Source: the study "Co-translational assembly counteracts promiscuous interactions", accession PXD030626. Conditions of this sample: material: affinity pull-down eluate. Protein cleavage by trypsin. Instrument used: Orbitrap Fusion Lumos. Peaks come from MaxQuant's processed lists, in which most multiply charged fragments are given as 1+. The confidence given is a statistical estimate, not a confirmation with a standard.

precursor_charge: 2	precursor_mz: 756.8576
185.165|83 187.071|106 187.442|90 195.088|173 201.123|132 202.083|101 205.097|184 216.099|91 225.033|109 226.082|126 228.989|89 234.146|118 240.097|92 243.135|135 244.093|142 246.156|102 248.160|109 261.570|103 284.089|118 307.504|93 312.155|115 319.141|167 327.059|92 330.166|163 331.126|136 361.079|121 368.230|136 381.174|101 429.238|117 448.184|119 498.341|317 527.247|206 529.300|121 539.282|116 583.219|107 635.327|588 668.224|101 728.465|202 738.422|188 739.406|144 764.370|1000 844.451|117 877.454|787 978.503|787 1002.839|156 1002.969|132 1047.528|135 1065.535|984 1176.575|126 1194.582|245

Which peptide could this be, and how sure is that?
FGNESTIEFQNAR
Assignment confidence: 99%

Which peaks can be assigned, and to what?
205.097: b2, 216.099: internal NE-CO, 226.082: internal NE-H2O, 243.135: internal IE, 244.093: internal NE, 246.156: y2, 319.141: b3, 331.126: internal NES, 448.184: b4, 635.327: y5, 764.370: y6, 877.454: y7, 978.503: y8, 1047.528: y9-H2O, 1065.535: y9, 1176.575: y10-H2O, 1194.582: y10

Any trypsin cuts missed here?
No site was missed.